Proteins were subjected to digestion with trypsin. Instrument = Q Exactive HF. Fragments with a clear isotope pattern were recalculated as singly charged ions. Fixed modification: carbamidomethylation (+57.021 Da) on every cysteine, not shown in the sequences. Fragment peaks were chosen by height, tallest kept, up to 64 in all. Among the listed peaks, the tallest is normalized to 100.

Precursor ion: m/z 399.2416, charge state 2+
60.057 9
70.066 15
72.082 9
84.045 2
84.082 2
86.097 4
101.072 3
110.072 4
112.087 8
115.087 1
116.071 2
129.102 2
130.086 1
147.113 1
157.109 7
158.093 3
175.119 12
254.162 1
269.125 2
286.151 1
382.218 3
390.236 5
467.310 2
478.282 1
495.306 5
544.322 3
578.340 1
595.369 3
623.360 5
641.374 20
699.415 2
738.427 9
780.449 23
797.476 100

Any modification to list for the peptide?
None.

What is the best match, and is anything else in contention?
RPGALQR [0.99]

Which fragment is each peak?
ion	m/z
precursor	797.476
y6	641.374
P immonium	70.066
y1	175.119
R-NH3 immonium	112.087
y1-H2O	157.109
b5	495.306
b6	623.360
precursor-H2O^2	390.236
L/I immonium	86.097
y1-NH3	158.093
b4	382.218
y5	544.322
a6	595.369
Q immonium	101.072
a5	467.310
Q-NH3 immonium	84.045
y2-NH3	286.151
b5-NH3	478.282
b2	254.162

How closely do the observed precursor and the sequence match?
Calculated m/z 399.2407 implies an error of +2.4 ppm.

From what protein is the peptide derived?
DUF177 domain-containing protein (SRIMR7_11270, A0ABY3YZK4), residues 10 to 16.

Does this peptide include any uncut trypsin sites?
It has none.

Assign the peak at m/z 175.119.
m/z 175.119 represents y1, namely the last residue (R), charge 1+.